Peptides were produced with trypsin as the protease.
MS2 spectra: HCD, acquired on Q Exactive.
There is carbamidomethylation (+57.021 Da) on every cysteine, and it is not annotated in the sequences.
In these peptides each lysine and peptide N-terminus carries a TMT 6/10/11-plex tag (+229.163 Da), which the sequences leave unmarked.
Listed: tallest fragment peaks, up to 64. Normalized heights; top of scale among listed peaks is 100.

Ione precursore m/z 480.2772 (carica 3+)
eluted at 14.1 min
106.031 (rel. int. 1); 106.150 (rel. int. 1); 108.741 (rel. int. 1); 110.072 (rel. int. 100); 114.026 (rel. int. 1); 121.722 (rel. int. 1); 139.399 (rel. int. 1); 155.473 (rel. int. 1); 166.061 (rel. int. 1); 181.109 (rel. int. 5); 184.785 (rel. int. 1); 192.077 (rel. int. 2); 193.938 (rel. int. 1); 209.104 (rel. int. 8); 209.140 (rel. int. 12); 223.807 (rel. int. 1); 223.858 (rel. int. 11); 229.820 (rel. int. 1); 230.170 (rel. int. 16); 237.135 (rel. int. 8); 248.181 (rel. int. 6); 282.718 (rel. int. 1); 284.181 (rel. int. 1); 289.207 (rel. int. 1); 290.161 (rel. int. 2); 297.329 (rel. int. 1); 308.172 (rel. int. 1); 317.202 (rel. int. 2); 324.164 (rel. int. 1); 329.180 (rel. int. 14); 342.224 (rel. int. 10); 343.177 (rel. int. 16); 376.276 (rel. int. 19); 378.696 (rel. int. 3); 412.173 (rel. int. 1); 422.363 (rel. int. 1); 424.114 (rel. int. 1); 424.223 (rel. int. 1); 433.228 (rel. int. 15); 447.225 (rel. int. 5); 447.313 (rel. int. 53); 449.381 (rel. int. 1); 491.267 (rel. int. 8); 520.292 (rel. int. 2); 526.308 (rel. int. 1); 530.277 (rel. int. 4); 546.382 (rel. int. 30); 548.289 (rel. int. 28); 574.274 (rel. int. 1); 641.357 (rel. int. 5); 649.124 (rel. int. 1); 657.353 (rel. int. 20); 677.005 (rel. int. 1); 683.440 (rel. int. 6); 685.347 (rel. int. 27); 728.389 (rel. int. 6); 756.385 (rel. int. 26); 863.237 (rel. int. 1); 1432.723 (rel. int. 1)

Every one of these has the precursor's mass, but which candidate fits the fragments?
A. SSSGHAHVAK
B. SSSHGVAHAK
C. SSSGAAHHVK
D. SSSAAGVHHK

The answer is A. Matches (b and y ions) = 13 for A, 6 for B, 4 for C and 3 for D.

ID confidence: 0.99
Peak assignments: 110.072 -> H immonium; 181.109 -> int HA-CO; 209.104 -> int HA; 209.140 -> int HV-CO; 230.170 -> cleaved tag; 237.135 -> int HV; 289.207 -> a1; 308.172 -> int AHV; 317.202 -> b1; 342.224 -> y4++; 343.177 -> b5++; 376.276 -> y1; 378.696 -> b6++; 447.225 -> b7++; 447.313 -> y2; 491.267 -> b3; 520.292 -> a4; 530.277 -> b4-H2O; 546.382 -> y3; 548.289 -> b4; 657.353 -> a5; 683.440 -> y4; 685.347 -> b5; 728.389 -> a6; 756.385 -> b6